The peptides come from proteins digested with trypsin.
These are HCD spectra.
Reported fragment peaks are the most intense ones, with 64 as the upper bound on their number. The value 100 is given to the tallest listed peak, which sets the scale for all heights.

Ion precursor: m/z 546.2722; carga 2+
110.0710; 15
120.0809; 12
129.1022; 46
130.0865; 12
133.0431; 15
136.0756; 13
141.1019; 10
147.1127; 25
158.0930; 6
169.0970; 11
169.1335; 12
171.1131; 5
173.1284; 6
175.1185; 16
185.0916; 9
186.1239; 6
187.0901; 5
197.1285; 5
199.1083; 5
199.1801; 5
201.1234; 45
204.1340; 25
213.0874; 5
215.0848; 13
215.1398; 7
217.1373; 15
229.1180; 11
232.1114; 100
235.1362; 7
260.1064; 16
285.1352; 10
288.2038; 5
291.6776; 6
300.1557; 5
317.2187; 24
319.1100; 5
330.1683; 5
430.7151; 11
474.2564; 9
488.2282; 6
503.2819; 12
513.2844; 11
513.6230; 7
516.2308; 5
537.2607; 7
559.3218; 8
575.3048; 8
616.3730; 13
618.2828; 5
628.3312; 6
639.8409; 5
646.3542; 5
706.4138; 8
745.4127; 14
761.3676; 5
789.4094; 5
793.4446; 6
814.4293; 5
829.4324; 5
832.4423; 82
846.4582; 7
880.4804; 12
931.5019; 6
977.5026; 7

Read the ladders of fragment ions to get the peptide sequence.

Charge 2+ and m/z 546.2722 put the neutral mass of the precursor at 1090.530 Da.

y ions read from the C-terminal end; the starting point is water plus a proton (19.018):
y1 147.1127: +128.0949 = K
y2 204.1340: +57.0213 = G
y3 317.2187: +113.0847 = L/I
y? 503.2819: +186.0632 = a gap that fits W, or A + D, or E + G (order open)
y? 745.4127: +242.1308 = a gap that fits E + L/I, or K + N (order open)
y? 832.4423: +87.0296 = S
y? 931.5019: +99.0596 = V
Subtract the last y ion from the whole peptide (MH+): 160.04 = C(+57.02)

Result: C[+57.0215]VS{242.1308}{186.0632}LGK, incomplete where a mass is shown. Leu and Ile weigh the same, so both are written L.

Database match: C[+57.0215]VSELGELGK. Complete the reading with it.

- EL: calculated 242.127, observed 242.1308
- GE: calculated 186.064, observed 186.0632
Calculated mass 1090.533 Da; observed 1090.530 Da.

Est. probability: 99%
Fragment assignments:
147.1127: y1
204.1340: y2
317.2187: y3
503.2819: y5
745.4127: y7
832.4423: y8
931.5019: y9
260.1064: b2
129.1022: y1-H2O
130.0865: y1-NH3
186.1239: y2-H2O
814.4293: y8-H2O
133.0431: a1
232.1114: a2
171.1131: internal LG
300.1557: internal ELG
330.1683: internal SEL